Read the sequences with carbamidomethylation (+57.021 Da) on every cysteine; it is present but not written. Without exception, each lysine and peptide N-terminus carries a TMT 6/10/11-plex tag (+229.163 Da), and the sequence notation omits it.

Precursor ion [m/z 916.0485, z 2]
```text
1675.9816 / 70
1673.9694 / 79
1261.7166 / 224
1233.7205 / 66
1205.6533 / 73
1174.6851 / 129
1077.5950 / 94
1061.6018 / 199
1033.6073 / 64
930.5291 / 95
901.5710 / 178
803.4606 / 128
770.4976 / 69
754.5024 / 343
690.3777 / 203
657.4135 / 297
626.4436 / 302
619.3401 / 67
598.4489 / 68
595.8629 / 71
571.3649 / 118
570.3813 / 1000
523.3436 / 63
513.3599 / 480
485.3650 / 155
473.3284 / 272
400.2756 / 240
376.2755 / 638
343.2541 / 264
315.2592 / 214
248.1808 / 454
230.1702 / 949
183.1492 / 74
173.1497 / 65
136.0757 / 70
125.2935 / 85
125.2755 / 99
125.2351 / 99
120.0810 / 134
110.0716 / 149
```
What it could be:
  IGLIQFCLSPPK (prob. 0.99)
PTMs: only the fixed ones; Explained intensity: 78%; From protein: T-complex protein 1 subunit delta (cct4, A0A8C4Z1J0); Protein's organism: Gadus morhua; Observed mass: 1830.082 Da; Order not shown by the fragments: none
Interpreted peaks:
```text
1675.9816 / 70 <none>
1673.9694 / 79 <none>
1261.7166 / 224 <b9>
1233.7205 / 66 <a9>
1205.6533 / 73 <y8>
1174.6851 / 129 <b8>
1077.5950 / 94 <y7>
1061.6018 / 199 <b7>
1033.6073 / 64 <a7>
930.5291 / 95 <y6>
901.5710 / 178 <b6>
803.4606 / 128 <none>
770.4976 / 69 <y5>
754.5024 / 343 <b5>
690.3777 / 203 <none>
657.4135 / 297 <y4>
626.4436 / 302 <b4>
619.3401 / 67 <none>
598.4489 / 68 <a4>
595.8629 / 71 <none>
571.3649 / 118 <none>
570.3813 / 1000 <y3>
523.3436 / 63 <none>
513.3599 / 480 <b3>
485.3650 / 155 <a3>
473.3284 / 272 <y2>
400.2756 / 240 <b2>
376.2755 / 638 <y1>
343.2541 / 264 <b1>
315.2592 / 214 <a1>
248.1808 / 454 <none>
230.1702 / 949 <tag ion>
183.1492 / 74 <none>
173.1497 / 65 <none>
136.0757 / 70 <none>
125.2935 / 85 <none>
125.2755 / 99 <none>
125.2351 / 99 <none>
120.0810 / 134 <Imm-F>
110.0716 / 149 <none>
```

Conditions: The sample derives from Gadus morhua. Sample conditions: material: liver. enzyme=trypsin. Instrument = Q Exactive; fragmentation = HCD.